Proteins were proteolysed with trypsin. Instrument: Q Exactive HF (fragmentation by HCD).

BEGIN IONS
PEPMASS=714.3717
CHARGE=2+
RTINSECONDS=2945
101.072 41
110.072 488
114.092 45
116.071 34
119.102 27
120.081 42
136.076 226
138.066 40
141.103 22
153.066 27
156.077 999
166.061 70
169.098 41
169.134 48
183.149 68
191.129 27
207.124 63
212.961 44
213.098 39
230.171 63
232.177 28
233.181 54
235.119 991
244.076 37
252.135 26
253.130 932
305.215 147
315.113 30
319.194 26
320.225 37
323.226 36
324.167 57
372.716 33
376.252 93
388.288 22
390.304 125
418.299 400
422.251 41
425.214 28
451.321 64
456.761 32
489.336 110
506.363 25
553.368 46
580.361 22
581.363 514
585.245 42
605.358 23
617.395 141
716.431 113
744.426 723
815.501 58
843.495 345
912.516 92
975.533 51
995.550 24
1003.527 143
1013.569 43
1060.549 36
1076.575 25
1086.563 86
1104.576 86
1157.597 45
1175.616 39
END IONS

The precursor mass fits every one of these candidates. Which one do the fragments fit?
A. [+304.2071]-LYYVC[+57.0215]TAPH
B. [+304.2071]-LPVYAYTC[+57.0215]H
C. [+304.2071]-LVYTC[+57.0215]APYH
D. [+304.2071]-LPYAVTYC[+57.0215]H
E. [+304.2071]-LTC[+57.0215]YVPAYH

Result: A, [+304.2071]-LYYVC[+57.0215]TAPH.

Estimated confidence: very high
Ions assigned: y1 (156.077), y2-H2O (235.119), y2 (253.130), b3 (744.426), b2 (581.363), imm H (110.072), b1 (418.299), b4 (843.495), imm Y (136.076), whole tag (305.215), b5 (1003.527), a1 (390.304), a3 (716.431), b6 (1104.576), b6-H2O (1086.563), a4 (815.501), y3 (324.167), a5 (975.533), a2 (553.368), b7-H2O (1157.597), y5 (585.245), internal-AP (169.098), y1-H2O (138.066), b7 (1175.616), y4 (425.214), a6 (1076.575), internal-AP-CO (141.103)